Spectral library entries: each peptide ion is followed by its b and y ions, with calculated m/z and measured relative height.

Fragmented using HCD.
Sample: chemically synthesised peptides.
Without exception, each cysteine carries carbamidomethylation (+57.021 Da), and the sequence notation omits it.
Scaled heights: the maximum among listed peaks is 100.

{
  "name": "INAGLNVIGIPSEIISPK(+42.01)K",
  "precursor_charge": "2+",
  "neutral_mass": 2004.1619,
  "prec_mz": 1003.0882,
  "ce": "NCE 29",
  "mz": [228.134, 299.171, 317.218, 356.193, 414.271, 469.277, 501.303, 583.320, 614.387, 682.388, 727.471, 795.472, 852.494, 856.514, 943.546, 965.578, 1040.599, 1153.683, 1210.704, 1323.788, 1422.857, 1536.900, 1707.005],
  "intensity": [11, 5, 3, 23, 40, 7, 33, 9, 10, 25, 5, 7, 8, 2, 2, 7, 100, 11, 68, 46, 9, 11, 1],
  "label": ["b2", "b3", "y2", "b4", "y3", "b5", "y4", "b6", "y5", "b7", "y6", "b8", "b9", "y7", "y8", "b10", "y9", "y10", "y11", "y12", "y13", "y14", "y16"]
}

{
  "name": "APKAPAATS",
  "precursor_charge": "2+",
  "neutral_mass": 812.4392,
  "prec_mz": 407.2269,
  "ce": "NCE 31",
  "mz": [106.050, 169.097, 207.098, 233.145, 268.663, 297.192, 304.182, 354.706, 368.229, 371.708, 446.225, 465.282, 517.262, 536.319, 607.356, 645.357, 708.404, 742.409],
  "intensity": [42, 23, 61, 4, 9, 19, 5, 5, 39, 4, 9, 16, 3, 68, 100, 7, 10, 4],
  "label": ["y1", "b2", "y2", "b5^2", "b6^2", "b3", "b7^2", "b8^2", "b4", "y8^2", "y5", "b5", "y6", "b6", "b7", "y7", "b8", "y8"]
}

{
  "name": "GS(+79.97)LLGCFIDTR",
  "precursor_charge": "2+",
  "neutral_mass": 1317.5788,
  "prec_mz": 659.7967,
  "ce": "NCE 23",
  "mz": [175.119, 276.167, 338.111, 391.194, 451.195, 491.245, 504.278, 547.787, 651.346, 811.377, 868.398, 981.482],
  "intensity": [8, 22, 9, 20, 10, 5, 14, 5, 26, 16, 100, 22],
  "label": ["y1", "y2", "b3", "y3", "b4", "y8^2", "y4", "y9^2", "y5", "y6", "y7", "y8"]
}

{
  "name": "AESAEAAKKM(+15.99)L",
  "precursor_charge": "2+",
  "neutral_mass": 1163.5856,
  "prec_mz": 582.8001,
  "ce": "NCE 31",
  "mz": [201.087, 279.137, 288.119, 359.156, 403.726, 407.232, 439.244, 482.760, 488.199, 517.253, 535.327, 547.282, 559.236, 606.364, 630.273, 677.401, 758.368, 806.444, 877.481, 886.463, 964.513],
  "intensity": [100, 18, 47, 20, 14, 28, 18, 77, 6, 9, 22, 19, 5, 35, 6, 55, 4, 46, 28, 20, 62],
  "label": ["b2", "y2", "b3", "b4", "y7^2", "y3", "y8^2", "y9^2", "b5", "b10^2", "y4", "y10^2", "b6", "y5", "b7", "y6", "b8", "y7", "y8", "b9", "y9"]
}

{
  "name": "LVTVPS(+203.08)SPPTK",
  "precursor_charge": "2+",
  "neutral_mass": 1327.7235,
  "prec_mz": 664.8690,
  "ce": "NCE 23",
  "mz": [213.160, 314.207, 413.276, 442.266, 458.735, 508.269, 529.298, 558.793, 819.409, 916.462, 1015.531, 1116.578],
  "intensity": [27, 27, 14, 5, 20, 4, 1, 4, 1, 100, 11, 31],
  "label": ["b2", "b3", "b4", "y4", "y7^2", "y8^2", "y5", "y9^2", "y6", "y7", "y8", "y9"]
}

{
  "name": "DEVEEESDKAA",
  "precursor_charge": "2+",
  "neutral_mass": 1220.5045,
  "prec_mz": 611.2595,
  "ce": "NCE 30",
  "mz": [161.092, 245.077, 289.187, 344.145, 404.214, 473.188, 489.225, 491.246, 620.289, 749.331, 878.374, 933.332, 977.442],
  "intensity": [7, 100, 7, 20, 4, 7, 4, 12, 14, 30, 47, 2, 21],
  "label": ["y2", "b2", "y3", "b3", "y4", "b4", "y9^2", "y5", "y6", "y7", "y8", "b8", "y9"]
}

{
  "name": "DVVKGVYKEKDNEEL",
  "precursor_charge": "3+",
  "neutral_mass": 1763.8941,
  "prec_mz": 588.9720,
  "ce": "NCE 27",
  "mz": [132.102, 215.103, 261.145, 314.171, 442.266, 573.830, 598.356, 631.343, 662.325, 688.364, 726.372, 747.352, 752.886, 761.419, 775.907, 817.407, 876.395],
  "intensity": [68, 48, 8, 12, 4, 8, 20, 16, 12, 12, 24, 8, 56, 12, 52, 100, 12],
  "label": ["y1", "b2", "y2", "b3", "b4", "b10^2", "b6", "b11^2", "y11^2", "b12^2", "y12^2", "y6", "b13^2", "b7", "y13^2", "b14^2", "y7"]
}

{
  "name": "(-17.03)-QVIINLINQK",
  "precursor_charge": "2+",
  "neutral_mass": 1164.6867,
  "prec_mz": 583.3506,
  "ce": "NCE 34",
  "mz": [147.113, 275.171, 324.192, 389.214, 437.276, 502.298, 615.382, 664.403, 729.425, 842.509],
  "intensity": [43, 13, 35, 70, 15, 42, 42, 21, 100, 34],
  "label": ["y1", "y2", "b3", "y3", "b4", "y4", "y5", "b6", "y6", "y7"]
}